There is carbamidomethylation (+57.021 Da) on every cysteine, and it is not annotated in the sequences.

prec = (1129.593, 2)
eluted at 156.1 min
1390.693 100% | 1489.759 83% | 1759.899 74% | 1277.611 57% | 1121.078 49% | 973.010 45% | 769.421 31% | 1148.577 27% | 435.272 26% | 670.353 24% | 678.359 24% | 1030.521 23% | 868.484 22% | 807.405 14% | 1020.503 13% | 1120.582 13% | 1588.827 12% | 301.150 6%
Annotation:
ion	m/z
y3	435.27
y6	678.36
y7	807.41
y9	1020.50
y10	1148.58
y11	1277.61
y12	1390.69
y13	1489.76
y14	1588.83
y16	1759.90
y18²⁺	973.01
y19²⁺	1030.52
b7	670.35
b8	769.42
b9	868.48
parent-H2O²⁺	1120.58
parent-NH3²⁺	1121.08
DGK internal	301.15
Match: VVDGKGNVVLEQNVEAGDIFR (prob. 99%)
Chemical formula: C98H160N28O33
Explained intensity: 100%
Bonds covered: 12 of 20
Source protein: Isocitrate dehydrogenase [NADP] (idh, Q88FS1)
Residues: 438-458
Organism: Pseudomonas putida
Measured neutral mass: 2257.171 Da
Order taken from the database: G4-K5, G6-N7, N13-V14, A16-D18, I19-R21

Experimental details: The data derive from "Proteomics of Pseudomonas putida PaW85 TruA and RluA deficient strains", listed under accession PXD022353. Origin (species): Pseudomonas putida KT2440. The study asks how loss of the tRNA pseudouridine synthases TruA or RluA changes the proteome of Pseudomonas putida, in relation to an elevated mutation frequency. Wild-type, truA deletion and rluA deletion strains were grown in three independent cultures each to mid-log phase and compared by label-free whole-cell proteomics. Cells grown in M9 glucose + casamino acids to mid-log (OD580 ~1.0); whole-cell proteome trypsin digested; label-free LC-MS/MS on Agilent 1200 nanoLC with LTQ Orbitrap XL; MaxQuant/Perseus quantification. Sample details: strain: PaW85 (KT2440 isogenic); material: whole cells; genotype: truA deletion; medium: M9 glucose + casamino acids; time: mid-log phase. The protease here was trypsin. Note that the instrument was LTQ Orbitrap XL.